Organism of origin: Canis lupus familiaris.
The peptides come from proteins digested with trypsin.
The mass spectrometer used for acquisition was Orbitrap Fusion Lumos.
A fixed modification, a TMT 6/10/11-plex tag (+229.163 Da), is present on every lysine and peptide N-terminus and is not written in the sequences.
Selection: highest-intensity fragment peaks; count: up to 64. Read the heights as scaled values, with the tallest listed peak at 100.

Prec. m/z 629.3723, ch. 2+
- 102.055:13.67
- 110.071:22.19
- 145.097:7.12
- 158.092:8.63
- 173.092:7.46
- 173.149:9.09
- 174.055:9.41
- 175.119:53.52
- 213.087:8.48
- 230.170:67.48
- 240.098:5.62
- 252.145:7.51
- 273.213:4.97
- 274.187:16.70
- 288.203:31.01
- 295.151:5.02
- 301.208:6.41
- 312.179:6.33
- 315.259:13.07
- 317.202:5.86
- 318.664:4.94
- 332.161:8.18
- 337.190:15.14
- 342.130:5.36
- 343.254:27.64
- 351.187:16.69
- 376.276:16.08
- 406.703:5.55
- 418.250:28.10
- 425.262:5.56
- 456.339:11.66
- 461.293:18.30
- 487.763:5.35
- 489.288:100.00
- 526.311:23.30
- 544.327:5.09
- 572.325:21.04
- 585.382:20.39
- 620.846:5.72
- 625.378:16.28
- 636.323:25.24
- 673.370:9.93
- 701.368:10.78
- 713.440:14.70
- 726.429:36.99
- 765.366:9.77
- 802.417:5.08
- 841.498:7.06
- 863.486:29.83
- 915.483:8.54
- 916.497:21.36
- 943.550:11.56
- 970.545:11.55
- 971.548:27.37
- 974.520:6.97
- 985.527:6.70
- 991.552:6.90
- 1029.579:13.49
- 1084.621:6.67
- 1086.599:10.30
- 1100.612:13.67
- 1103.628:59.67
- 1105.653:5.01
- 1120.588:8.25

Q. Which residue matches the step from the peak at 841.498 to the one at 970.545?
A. The difference is 129.047, which corresponds to glutamate (E), residue mass 129.043.

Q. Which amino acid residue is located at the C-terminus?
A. R, that is, arginine.

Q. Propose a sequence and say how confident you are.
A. LLEQQELR [0.99]

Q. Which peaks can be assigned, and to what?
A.
102.055  E immonium
158.092  y1-NH3+
175.119  y1+
230.170  intact tag
288.203  y2+
315.259  a1+
337.190  y5++
343.254  b1+
456.339  b2+
585.382  b3+
673.370  y5+
713.440  b4+
802.417  y6+
841.498  b5+
915.483  y7+
970.545  b6+

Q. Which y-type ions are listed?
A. y1, y2, y5, y6 and y7.

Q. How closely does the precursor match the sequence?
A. We calculate m/z 629.3718, so the error is +0.7 ppm.